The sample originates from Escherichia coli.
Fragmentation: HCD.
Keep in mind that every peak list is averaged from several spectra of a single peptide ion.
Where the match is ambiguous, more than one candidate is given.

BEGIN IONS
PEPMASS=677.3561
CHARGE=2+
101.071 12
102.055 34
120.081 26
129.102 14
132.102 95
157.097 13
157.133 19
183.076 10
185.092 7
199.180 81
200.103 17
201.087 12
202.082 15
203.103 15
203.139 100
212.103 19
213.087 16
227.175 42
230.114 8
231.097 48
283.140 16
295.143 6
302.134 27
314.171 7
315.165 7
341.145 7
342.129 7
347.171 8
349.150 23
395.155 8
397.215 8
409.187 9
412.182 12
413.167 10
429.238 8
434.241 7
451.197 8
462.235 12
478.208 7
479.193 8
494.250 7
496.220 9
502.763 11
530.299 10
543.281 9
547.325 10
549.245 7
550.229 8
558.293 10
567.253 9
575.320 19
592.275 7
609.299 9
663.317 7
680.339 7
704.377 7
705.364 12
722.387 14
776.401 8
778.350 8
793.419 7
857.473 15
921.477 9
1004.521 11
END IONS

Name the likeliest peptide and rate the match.
LLSNFFAQTEAL
Conf.: very high
Could also be: none

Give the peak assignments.
- imm. Q, 101.071
- imm. E, 102.055
- imm. F, 120.081
- y1, 132.102
- internal-EA-H2O, 183.076
- a2, 199.180
- internal-AQ, 200.103
- internal-EA, 201.087
- internal-SN, 202.082
- internal-TE-CO, 203.103
- y2, 203.139
- internal-QT-H2O, 212.103
- internal-TE-H2O, 213.087
- b2, 227.175
- internal-QT, 230.114
- internal-TE, 231.097
- internal-FF, 295.143
- internal-TEA, 302.134
- y3-H2O, 314.171
- internal-LSN, 315.165
- internal-FAQ, 347.171
- internal-SNF, 349.150
- internal-NFF, 409.187
- internal-LSNF, 462.235
- internal-SNFF, 496.220
- y5-H2O, 543.281
- a5, 547.325
- b5-NH3, 558.293
- b5, 575.320
- b6-H2O, 704.377
- b6-NH3, 705.364
- b6, 722.387
- b7-NH3, 776.401
- b7, 793.419
- b8, 921.477
- b9-H2O, 1004.521